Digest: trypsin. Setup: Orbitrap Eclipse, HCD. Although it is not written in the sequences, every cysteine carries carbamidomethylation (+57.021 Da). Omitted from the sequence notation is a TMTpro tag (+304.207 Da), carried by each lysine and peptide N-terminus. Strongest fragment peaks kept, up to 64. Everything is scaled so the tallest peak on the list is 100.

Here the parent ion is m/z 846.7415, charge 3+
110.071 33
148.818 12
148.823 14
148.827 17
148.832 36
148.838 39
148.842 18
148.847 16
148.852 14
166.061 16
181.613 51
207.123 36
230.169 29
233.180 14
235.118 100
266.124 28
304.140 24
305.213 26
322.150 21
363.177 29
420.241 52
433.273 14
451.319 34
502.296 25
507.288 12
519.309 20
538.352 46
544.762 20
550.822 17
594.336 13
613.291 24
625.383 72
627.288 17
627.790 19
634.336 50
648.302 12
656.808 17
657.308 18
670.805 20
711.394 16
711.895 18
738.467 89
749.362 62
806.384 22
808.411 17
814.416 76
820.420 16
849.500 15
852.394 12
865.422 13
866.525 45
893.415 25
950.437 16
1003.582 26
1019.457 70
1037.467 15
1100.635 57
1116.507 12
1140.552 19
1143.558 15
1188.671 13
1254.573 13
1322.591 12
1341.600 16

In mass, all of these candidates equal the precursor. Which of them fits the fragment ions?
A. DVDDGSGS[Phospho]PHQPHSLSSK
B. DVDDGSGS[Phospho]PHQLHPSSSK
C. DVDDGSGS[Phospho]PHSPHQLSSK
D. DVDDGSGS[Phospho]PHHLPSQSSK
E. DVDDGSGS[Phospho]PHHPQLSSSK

Result: C, DVDDGSGS[Phospho]PHSPHQLSSK. Series b and y, matched ions: 13 for A, 12 for B, 18 for C, 12 for D and 12 for E.

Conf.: 95%
Fragment matches:
int. PH 235.118
y4 738.467
y3 625.383
b8-H3PO4 1019.457
b4 749.362
y7 1100.635
b1 420.241
b3 634.336
y2 538.352
y5 866.525
int. PH-CO 207.123
y1 451.319
immonium H 110.071
int. PHQ 363.177
int. HQ 266.124
y6 1003.582
intact tag 305.213
y6 2+ 502.296
b6 893.415
int. PHS-H2O 304.140
b5 806.384
int. PHS 322.150
b2 519.309
b11-H3PO4 2+ 670.805
b10-H3PO4 2+ isotope 627.790
y10 2+ isotope 711.895
b10-H3PO4 2+ 627.288
y7 2+ 550.822
b7 950.437
y10 2+ 711.394
y5-NH3 849.500
a6 865.422
y8 2+ 594.336
b9-H3PO4 1116.507